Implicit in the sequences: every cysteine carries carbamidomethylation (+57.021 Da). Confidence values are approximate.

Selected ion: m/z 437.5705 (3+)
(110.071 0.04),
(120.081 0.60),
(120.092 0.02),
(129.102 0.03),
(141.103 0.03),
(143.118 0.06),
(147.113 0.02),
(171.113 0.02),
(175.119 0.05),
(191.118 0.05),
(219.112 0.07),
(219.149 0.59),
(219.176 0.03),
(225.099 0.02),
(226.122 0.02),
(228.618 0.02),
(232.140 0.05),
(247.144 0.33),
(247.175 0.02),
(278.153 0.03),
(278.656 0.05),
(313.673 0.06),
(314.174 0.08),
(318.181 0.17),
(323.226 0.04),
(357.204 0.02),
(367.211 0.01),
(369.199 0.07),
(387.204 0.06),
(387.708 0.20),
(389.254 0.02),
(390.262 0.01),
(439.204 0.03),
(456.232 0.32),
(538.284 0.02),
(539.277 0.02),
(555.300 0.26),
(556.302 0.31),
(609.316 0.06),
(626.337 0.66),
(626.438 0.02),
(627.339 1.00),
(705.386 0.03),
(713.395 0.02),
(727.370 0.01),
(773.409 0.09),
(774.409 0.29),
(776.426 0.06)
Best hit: YFKVFAVSHGR
Posterior probability: 99%
Calculated mass: 1309.6931 Da
Precursor error: -2.6 ppm
Intensity explained: 42%
From protein: Fibronectin (FN1, P02751)
Species: Homo sapiens
Precursor neutral mass: 1309.690 Da
Order not shown by the fragments: Y1-V4
Ions assigned: 175.12 y(1) | 232.14 y(2) | 369.20 y(3) | 456.23 y(4) | 228.62 y(4)++ | 555.30 y(5) | 278.15 y(5)++ | 626.34 y(6) | 313.67 y(6)++ | 773.41 y(7) | 387.20 y(7)++ | 439.20 y(4)-NH3 | 609.32 y(6)-NH3 | 318.18 VFA internal | 110.07 H immonium | 120.08 F immonium

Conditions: The sample was sourced from Homo sapiens. Sample details: material: hemodialysis membrane eluate; clinical group: end stage renal disease; treatment: hemodialysis; extract: chaotropic buffer elution; time: day 5; method: Orbitrap Exploris 480 with FAIMS. The proteins underwent trypsin digestion. Fragmented using HCD.